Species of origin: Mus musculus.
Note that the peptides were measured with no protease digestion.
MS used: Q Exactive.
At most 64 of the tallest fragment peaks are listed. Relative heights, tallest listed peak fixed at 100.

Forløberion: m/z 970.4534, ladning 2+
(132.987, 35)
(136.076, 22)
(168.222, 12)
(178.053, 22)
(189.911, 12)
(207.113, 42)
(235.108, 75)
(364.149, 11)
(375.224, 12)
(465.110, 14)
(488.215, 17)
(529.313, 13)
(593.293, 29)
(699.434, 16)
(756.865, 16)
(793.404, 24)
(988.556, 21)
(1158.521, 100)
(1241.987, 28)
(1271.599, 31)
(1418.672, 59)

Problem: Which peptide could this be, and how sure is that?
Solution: YAEGTFISDYSIAM(+15.99)DKI - 99%

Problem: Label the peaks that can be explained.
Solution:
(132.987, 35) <?>
(136.076, 22) <imm(Y)>
(168.222, 12) <?>
(178.053, 22) <?>
(189.911, 12) <?>
(207.113, 42) <a2>
(235.108, 75) <b2>
(364.149, 11) <b3>
(375.224, 12) <y3>
(465.110, 14) <?>
(488.215, 17) <?>
(529.313, 13) <?>
(593.293, 29) <y5>
(699.434, 16) <?>
(756.865, 16) <?>
(793.404, 24) <y7>
(988.556, 21) <?>
(1158.521, 100) <y10>
(1241.987, 28) <?>
(1271.599, 31) <y11>
(1418.672, 59) <b13>

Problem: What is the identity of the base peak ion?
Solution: The peak at m/z 1158.521 is assigned to y10, which represents the last 10 residues (SDYSIAMDKI), charge 1+.

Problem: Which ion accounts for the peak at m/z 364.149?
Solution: Peak at m/z 364.149, assigned b3: the first 3 residues (YAE), charge 1+.

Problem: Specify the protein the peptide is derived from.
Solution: Gastric inhibitory polypeptide (Gip, P48756), residues 44 to 60.

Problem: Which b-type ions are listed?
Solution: b2, b3 and b13.